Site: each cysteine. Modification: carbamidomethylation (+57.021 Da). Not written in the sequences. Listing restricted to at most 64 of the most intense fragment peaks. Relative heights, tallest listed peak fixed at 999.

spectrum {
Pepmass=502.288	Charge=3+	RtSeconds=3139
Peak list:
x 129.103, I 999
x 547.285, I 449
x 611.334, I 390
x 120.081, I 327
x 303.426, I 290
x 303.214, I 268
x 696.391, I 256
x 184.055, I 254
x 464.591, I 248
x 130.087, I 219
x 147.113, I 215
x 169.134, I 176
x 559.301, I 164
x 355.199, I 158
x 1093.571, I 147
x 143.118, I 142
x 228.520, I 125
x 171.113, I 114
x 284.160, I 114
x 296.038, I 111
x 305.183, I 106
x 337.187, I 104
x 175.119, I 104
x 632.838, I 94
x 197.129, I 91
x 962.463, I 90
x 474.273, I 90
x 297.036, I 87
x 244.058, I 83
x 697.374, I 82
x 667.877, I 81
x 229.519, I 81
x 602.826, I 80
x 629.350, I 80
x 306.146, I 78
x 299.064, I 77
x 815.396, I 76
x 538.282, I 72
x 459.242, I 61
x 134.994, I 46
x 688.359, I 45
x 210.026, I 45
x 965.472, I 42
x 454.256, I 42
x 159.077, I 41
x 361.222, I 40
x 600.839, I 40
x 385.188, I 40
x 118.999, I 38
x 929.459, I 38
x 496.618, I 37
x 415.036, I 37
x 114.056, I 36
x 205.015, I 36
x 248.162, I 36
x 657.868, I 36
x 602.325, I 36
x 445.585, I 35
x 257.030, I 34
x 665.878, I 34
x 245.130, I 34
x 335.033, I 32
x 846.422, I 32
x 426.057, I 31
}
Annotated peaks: [(147.113, "y(1)"), (248.162, "y(2)"), (305.183, "y(3)"), (361.222, "y(6)++"), (454.256, "y(8)++"), (1093.571, "y(10)"), (547.285, "y(10)++"), (611.334, "y(11)++"), (667.877, "y(12)++"), (445.585, "y(12)+++"), (696.391, "y(13)++"), (464.591, "y(13)+++"), (171.113, "b(2)"), (600.839, "b(11)++"), (629.350, "b(12)++"), (129.103, "y(1)-H2O"), (130.087, "y(1)-NH3"), (538.282, "y(10)-H2O++"), (602.325, "y(11)-H2O++"), (602.826, "y(11)-NH3++"), (143.118, "a(2)"), (496.618, "precursor-NH3+++"), (120.081, "Imm-F")]
Assignment: LGLKGEADRFIGTK, 0.99
Calculated mass: 1503.8409 Da | Backbone bonds with an ion: 9 of 13 | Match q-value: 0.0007 | Neutral mass: 1503.842 Da | Order not fixed by the main ion series: G5-E6, A7-D8, R9-I11

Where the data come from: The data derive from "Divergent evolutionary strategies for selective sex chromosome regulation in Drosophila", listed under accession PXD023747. The sample is from Drosophila virilis. Sample details: treatment: FLAG pull-down of MSL2vir-FLAG; extract: anti-FLAG affinity purification, on-bead tryptic digest. Proteins were cut into peptides with trypsin. Fragmentation: HCD; instrument: Q Exactive HF.